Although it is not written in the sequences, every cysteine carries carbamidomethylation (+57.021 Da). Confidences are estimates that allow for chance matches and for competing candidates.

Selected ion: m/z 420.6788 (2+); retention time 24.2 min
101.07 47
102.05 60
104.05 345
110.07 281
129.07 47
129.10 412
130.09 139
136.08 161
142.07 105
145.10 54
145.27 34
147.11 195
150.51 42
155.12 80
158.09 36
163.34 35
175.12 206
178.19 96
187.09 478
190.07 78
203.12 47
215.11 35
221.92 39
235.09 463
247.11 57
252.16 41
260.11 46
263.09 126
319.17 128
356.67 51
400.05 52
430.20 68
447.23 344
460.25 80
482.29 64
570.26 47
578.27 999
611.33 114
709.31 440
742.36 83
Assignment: MMMQSGR
Conf.: 99%
Alternative assignments: none
Formula: C31H57N11O10S3; Mass error: -2.6 ppm; Matched intensity: 52%; Bonds covered: 5 of 6; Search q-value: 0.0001
Matched peaks: 175.12: y1, 319.17: y3, 447.23: y4, 578.27: y5, 709.31: y6, 263.09: b2, 158.09: y1-NH3, 215.11: y2-NH3, 430.20: y4-NH3, 235.09: a2, 260.11: internal MQ, 101.07: imm Q, 104.05: imm M

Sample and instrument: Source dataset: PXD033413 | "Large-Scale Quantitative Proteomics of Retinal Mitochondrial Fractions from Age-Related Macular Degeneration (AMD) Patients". The sample under study is from Homo sapiens. Experimental condition: material: retinal pigment epithelium, organelle-enriched fraction; clinical group: no AMD (Minnesota Grading System stage 1). The enzyme used for digestion was trypsin. Measurements were performed with Orbitrap Fusion Lumos as the instrument.